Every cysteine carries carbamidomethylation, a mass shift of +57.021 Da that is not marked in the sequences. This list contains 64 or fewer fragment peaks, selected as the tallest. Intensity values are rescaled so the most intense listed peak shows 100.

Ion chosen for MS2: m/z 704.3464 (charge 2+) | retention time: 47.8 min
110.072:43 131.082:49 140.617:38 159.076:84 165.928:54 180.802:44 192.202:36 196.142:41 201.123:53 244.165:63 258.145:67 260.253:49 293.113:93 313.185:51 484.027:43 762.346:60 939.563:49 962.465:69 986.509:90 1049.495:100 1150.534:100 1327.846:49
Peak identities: {"y6+": 762.346, "y8+": 962.465, "y9+": 1049.495, "y10+": 1150.534, "b2+": 159.076, "b3+": 258.145, "a2+": 131.082}
Candidate sequences:
- SAVTSSIEEEVEK (confidence 90%)
Formula: C58H98N14O26 | Calculated monoisotopic mass: 1406.6777 Da | Explained intensity: 40% | Backbone bonds with an ion: 5 of 12 | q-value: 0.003 | Protein match: Phosphomethylpyrimidine synthase (thiC, A0AAP7NAE9) | Protein's organism: Bacillus amyloliquefaciens | Precursor neutral mass: 1406.678 Da | Order not shown by the fragments: S1-A2, S6-I7, E8-K13

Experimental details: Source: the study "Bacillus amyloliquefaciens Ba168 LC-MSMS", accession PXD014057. The sample material stems from Bacillus amyloliquefaciens. Sample conditions: strain: Ba168 (CGMCC 6462); material: culture supernatant proteins; medium: inorganic nitrogen medium (glucose, ammonium sulfate); time: 72 h; extract: ammonium sulfate precipitate, tryptic digest. Proteolysis: trypsin. Instrument | Q Exactive.